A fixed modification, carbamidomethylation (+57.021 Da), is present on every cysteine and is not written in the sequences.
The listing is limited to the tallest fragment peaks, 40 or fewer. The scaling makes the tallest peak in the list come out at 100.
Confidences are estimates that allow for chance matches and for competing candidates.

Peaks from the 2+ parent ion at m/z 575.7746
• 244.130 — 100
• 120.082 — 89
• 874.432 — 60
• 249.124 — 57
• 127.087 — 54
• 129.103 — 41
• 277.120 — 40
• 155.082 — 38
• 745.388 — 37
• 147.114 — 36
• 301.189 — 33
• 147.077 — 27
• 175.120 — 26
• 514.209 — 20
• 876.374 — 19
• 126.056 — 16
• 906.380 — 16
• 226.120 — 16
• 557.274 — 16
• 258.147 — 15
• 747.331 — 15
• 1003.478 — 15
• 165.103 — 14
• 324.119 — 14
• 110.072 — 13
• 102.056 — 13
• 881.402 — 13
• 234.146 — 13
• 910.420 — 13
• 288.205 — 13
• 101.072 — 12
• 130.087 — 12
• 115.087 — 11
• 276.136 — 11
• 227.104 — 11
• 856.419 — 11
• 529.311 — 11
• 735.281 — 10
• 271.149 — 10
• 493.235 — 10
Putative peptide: FQ[Deamidated]ESEERPK (99%)
PTMs: deamidation on Q2
Precursor mass error: +3.8 ppm
Bonds covered: 5 of 8
Species: Homo sapiens
Residues whose order the peaks leave open: S4-E5, E6-P8
Fragment matches: 147.114 (y1), 529.311 (y4), 745.388 (y6), 874.432 (y7), 1003.478 (y8), 277.120 (b2), 129.103 (y1-H2O), 130.087 (y1-NH3), 856.419 (y7-H2O), 493.235 (y8-H2O(2+)), 249.124 (a2), 102.056 (E immonium), 120.082 (F immonium)

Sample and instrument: The sample analysed here came from Homo sapiens. Experimental condition: material: saliva; clinical group: healthy; fraction: 4. Digestion: trypsin. MS2 fragmentation method: HCD.